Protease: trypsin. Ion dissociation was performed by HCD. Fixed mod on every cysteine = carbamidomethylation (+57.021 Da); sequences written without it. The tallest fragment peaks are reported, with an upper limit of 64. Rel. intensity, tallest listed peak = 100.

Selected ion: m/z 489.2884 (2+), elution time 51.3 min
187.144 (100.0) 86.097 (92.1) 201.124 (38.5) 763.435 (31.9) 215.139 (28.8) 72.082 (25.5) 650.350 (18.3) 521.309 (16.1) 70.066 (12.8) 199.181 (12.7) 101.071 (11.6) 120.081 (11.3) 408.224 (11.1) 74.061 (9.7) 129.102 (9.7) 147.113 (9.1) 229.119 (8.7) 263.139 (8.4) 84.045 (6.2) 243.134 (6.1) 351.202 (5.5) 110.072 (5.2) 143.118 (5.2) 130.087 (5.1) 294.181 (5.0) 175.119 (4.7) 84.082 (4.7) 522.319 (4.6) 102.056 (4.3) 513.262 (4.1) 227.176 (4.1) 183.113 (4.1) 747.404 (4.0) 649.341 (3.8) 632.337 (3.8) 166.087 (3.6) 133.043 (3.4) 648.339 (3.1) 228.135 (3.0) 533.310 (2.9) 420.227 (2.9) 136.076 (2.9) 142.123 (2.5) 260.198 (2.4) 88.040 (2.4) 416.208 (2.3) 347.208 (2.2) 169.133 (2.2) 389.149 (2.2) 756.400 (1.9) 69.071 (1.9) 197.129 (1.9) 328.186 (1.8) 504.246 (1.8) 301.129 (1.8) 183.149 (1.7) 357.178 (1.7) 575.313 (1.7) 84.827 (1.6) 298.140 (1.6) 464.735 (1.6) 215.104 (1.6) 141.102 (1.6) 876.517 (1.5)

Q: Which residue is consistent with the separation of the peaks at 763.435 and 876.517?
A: They sit 113.082 apart, and that matches leucine or isoleucine (L/I) (residue mass 113.084).

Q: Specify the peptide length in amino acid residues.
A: Its length is 9 residues.

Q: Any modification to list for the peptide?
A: No, there is none to report.

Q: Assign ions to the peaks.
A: 147.113 y1+; 294.181 y2+; 351.202 y3+; 408.224 y4+; 521.309 y5+; 650.350 y6+; 763.435 y7+; 876.517 y8+; 215.139 b2+; 129.102 y1-H2O+; 130.087 y1-NH3+; 632.337 y6-H2O+; 197.129 b2-H2O+; 74.061 a1+; 187.144 a2+; 199.181 int. LI-CO; 227.176 int. LI; 228.135 int. LGG; 243.134 int. IE; 357.178 int. ELGG; 84.045 immonium E-H2O; 84.082 immonium K-NH3; 86.097 immonium L/I; 102.056 immonium E; 120.081 immonium F

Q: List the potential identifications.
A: TLIELGGFK
Confidence: 99%

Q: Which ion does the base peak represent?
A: Assignment for m/z 187.144: a2+, i.e. the first 2 residues (TL), charge 1+, minus CO.

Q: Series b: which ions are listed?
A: b2.

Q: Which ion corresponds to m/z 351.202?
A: The peak at m/z 351.202 is y3+: the last 3 residues (GFK), charge 1+.